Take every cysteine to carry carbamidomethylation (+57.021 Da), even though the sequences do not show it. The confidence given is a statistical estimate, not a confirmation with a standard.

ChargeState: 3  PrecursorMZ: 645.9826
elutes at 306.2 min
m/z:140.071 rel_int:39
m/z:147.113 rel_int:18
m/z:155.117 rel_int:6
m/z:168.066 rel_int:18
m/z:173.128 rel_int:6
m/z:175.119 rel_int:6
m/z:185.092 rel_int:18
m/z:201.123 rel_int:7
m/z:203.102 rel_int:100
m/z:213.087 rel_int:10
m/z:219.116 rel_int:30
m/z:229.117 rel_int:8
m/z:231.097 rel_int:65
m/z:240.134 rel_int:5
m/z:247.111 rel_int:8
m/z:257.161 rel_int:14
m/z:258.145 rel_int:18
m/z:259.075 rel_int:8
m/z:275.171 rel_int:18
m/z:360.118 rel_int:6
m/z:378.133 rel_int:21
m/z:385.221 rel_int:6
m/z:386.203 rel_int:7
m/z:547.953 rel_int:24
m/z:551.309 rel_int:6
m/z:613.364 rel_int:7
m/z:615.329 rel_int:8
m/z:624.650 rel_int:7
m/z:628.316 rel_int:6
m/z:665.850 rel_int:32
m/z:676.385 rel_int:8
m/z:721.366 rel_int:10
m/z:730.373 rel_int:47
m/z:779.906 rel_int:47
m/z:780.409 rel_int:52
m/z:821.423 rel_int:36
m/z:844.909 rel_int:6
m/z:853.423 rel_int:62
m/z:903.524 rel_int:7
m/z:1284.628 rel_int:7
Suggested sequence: TEM[+15.9949]VETETERTPLQQK
ID confidence: 99%
Modifications: oxidation on M3; Precursor mass error: +0.2 ppm; Intensity explained: 80%; Cleavages seen: 8 of 15; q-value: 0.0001; Observed mass: 1934.926 Da; Order not fixed by the main ion series: T1-E2, E7-T11, P12-Q14
Peak annotations: {"y_1": 147.113, "internal VE-CO": 201.123, "a_2": 203.102, "b_2-H2O": 213.087, "internal M[+15.9949]V-CO": 219.116, "internal VE": 229.117, "b_2": 231.097, "internal M[+15.9949]V": 247.111, "y_2-H2O": 257.161, "y_2-NH3": 258.145, "y_2": 275.171, "b_3-H2O": 360.118, "b_3": 378.133, "y_3-H2O": 385.221, "y_3-NH3": 386.203, "y_5": 613.364, "y_10++": 615.329, "parent-CH4SO+++": 624.650, "y_11++": 665.850, "y_12-H2O++": 721.366, "y_12++": 730.373, "y_13++": 779.906, "y_13++ iso1": 780.409, "y_14-CH4SO++": 821.423, "y_14-NH3++": 844.909, "y_14++": 853.423}

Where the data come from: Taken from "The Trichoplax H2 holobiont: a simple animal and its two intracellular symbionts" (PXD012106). Taxon: Trichoplax sp. H2. Experimental condition: material: whole animals. Protease for the digest: trypsin. Instrument: Q Exactive, HCD.